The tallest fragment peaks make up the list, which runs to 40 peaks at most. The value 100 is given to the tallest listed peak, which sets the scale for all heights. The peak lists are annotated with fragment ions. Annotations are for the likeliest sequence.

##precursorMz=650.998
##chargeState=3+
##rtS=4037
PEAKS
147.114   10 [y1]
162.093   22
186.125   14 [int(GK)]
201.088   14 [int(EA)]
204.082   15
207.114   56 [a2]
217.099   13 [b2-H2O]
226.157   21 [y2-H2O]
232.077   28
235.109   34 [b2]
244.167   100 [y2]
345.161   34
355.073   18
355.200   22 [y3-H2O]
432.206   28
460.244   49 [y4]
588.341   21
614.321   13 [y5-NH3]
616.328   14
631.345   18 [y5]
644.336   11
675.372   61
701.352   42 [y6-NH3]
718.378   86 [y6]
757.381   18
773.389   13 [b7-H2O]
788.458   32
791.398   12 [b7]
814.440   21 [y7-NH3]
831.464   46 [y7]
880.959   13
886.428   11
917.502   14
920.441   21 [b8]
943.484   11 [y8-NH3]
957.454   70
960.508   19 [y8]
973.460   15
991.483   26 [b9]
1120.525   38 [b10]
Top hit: FSEGKLEEAELSK(+43.01)SEPK (fairly confident, 90%)
Formula: C84H135N21O32
Calculated mass: 1949.9582 Da
Intensity explained: 62%
Order not shown by the fragments: F1-S2, E3-E7, S14-E15

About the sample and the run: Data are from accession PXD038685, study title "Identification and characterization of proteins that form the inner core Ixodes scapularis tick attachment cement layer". The study covers Ixodes scapularis and Oryctolagus cuniculus. The sample: extract: urea protein extract, trypsin digest. The protease here was trypsin. Mass spectrometer used: Q Exactive HF.